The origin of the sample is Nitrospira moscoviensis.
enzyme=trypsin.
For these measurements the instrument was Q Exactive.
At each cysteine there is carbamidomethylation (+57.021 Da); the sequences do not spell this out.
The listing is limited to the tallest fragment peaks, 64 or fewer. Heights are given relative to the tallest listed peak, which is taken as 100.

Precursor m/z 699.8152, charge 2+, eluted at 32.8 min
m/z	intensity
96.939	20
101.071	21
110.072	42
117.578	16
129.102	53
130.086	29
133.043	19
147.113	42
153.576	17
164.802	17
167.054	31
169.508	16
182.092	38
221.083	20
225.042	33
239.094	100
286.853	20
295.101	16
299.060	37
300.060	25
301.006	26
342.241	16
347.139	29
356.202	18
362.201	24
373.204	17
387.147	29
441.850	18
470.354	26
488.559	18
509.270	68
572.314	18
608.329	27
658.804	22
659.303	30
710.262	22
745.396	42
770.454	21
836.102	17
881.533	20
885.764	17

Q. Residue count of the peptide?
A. The peptide has 12 residues.

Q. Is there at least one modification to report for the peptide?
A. Yes. Reportable: oxidation on M3.

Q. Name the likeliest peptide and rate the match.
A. QAM[+15.9949]CFHVFGGTK (prob. 0.99)

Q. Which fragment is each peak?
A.
ion	m/z
y1	147.113
y4	362.201
y5	509.270
y6	608.329
y7	745.396
y7 2+	373.204
b3	347.139
y1-H2O	129.102
y1-NH3	130.086
b2-H2O	182.092
b6-H2O 2+	387.147
a1	101.071
immonium H	110.072
immonium C(cam)	133.043

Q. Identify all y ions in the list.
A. y1, y4, y5, y6 and y7.